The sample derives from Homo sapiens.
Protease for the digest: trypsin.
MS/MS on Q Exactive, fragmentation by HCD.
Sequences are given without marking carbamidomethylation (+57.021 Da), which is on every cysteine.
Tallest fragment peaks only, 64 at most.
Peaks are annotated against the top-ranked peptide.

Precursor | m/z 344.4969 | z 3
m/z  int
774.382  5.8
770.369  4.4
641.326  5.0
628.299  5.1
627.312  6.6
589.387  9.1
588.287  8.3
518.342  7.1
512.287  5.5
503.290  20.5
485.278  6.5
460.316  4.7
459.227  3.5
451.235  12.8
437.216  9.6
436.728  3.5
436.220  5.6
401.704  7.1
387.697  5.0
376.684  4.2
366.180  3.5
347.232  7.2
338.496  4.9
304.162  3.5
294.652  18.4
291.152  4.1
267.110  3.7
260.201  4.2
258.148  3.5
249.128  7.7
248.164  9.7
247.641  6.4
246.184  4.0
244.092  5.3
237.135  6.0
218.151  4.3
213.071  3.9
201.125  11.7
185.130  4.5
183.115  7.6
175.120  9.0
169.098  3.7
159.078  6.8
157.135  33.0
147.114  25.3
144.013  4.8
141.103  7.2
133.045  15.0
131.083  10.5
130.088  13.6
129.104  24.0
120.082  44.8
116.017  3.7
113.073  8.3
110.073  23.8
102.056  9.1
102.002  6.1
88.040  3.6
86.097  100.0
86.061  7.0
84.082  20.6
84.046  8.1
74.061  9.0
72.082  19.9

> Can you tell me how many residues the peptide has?
8 amino acid residues.

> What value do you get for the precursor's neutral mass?
The calculation (m/z − 1.00728) × 3 returns 1030.469 Da.

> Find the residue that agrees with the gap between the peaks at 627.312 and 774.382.
The observed gap, 147.070, agrees with the residue mass of phenylalanine (F), 147.068.

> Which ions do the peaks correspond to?
72.082 immonium V
74.061 y1++
84.046 immonium E-H2O
84.082 immonium K-NH3
88.040 immonium D
102.056 immonium E
110.073 immonium H
120.082 immonium F
129.104 y1-H2O
130.088 y1-NH3
133.045 a1
147.114 y1
246.184 y2
247.641 y4-H2O++
291.152 y7+++
338.496 p-H2O+++
366.180 internal-EHV
387.697 y6++
436.220 y7++
512.287 y4
627.312 y5
774.382 y6

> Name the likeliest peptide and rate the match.
CPFDEHVK
Estimated probability: 99%